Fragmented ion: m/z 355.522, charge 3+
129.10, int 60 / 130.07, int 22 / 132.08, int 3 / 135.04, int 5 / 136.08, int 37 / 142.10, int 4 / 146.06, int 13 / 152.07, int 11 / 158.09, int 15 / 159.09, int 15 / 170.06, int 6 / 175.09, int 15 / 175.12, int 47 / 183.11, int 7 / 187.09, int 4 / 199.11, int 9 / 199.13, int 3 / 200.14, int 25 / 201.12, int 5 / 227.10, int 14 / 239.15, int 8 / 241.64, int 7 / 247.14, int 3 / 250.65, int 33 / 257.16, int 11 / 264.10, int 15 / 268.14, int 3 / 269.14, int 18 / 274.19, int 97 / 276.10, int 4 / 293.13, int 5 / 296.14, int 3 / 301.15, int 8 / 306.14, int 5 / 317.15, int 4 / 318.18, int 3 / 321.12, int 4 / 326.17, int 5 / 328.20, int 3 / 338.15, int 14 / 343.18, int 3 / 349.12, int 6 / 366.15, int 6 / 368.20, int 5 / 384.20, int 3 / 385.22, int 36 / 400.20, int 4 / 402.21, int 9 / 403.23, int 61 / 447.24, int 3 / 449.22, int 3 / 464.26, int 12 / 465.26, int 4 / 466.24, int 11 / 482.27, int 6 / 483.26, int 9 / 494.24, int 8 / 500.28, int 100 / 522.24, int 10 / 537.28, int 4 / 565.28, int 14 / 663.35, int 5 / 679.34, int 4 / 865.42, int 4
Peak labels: 175.12 (y1 +R) | 274.19 (y2 +V) | 403.23 (y3 +E) | 500.28 (y4 +P) | 250.65 (y4++) | 663.35 (y5 +Y) | 865.42 (y6 +W[Oxidation]) | 200.14 (b2 +AK) | 402.21 (b3 +W[Oxidation]) | 565.28 (b4 +Y) | 158.09 (y1-NH3) | 257.16 (y2-NH3) | 385.22 (y3-H2O) | 482.27 (y4-H2O) | 483.26 (y4-NH3) | 241.64 (y4-H2O++) | 183.11 (b2-NH3) | 384.20 (b3-H2O) | 537.28 (a4) | 199.11 (int(PE-CO)) | 227.10 (int(PE)) | 326.17 (int(PEV)) | 338.15 (int(W[Oxidation]Y-CO)) | 366.15 (int(W[Oxidation]Y)) | 494.24 (int(KW[Oxidation]Y)) | 136.08 (imm. Y) | 159.09 (imm. W)
Ranking:
  AKW[Oxidation]YPEVR [0.90]
Modifications: oxidation on W3 | Chemical formula: C50H73N13O13 | Intensity explained: 66%

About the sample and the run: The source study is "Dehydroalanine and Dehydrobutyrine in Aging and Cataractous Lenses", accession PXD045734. The sample is from Homo sapiens. Conditions of this sample: material: lens fiber cells; extract: urea-insoluble fraction. Proteolysis: trypsin. MS/MS on Q Exactive, fragmentation by HCD.